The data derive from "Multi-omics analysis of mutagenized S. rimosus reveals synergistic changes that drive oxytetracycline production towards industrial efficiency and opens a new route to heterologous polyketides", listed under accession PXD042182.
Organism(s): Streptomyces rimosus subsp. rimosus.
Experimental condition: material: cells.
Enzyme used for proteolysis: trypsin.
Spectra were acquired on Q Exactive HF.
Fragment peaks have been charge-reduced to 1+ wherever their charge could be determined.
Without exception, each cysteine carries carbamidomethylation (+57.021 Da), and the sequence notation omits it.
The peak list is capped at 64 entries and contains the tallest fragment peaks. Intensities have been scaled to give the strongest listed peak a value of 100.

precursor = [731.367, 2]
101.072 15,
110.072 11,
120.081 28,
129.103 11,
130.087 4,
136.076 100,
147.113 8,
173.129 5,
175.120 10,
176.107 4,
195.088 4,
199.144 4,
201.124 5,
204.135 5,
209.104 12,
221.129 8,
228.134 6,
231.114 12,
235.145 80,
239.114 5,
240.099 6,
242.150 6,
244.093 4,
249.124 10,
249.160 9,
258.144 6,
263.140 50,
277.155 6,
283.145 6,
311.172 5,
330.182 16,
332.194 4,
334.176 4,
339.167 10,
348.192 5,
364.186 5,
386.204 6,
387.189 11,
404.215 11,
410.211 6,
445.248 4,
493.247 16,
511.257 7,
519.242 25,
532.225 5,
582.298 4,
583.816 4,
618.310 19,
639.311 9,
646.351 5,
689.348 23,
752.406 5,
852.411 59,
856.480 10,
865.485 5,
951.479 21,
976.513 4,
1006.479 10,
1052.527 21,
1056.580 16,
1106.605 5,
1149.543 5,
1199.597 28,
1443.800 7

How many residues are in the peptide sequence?
Its length is 12 residues.

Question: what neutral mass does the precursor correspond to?
1460.719 Da; that is (m/z − 1.00728) times 2.

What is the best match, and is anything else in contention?
1. YVFTVYAVDQEK, probability 99%

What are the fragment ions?
imm(Q) 101.072, imm(F) 120.081, y1-H2O 129.103, y1-NH3 130.087, imm(Y) 136.076, y1 147.113, int(TV-CO) 173.129, int(TV) 201.124, int(FT-CO) 221.129, int(FT-H2O) 231.114, a2 235.145, int(DQ) 244.093, int(FT) 249.124, y2-H2O 258.144, b2 263.140, int(VFT-H2O) 330.182, int(VYA) 334.176, int(VFT) 348.192, int(TVY) 364.186, y3-H2O 386.204, y3-NH3 387.189, y3 404.215, b3 410.211, b4-H2O 493.247, b4 511.257, y4 519.242, y5 618.310, y6 689.348, y7 852.411, y8 951.479, y9 1052.527, y10 1199.597

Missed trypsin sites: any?
It has none.

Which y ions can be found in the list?
y1, y3, y4, y5, y6, y7, y8, y9 and y10.

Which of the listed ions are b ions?
b2, b3 and b4.

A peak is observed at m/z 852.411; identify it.
Peak at m/z 852.411, assigned y7: the last 7 residues (YAVDQEK), charge 1+.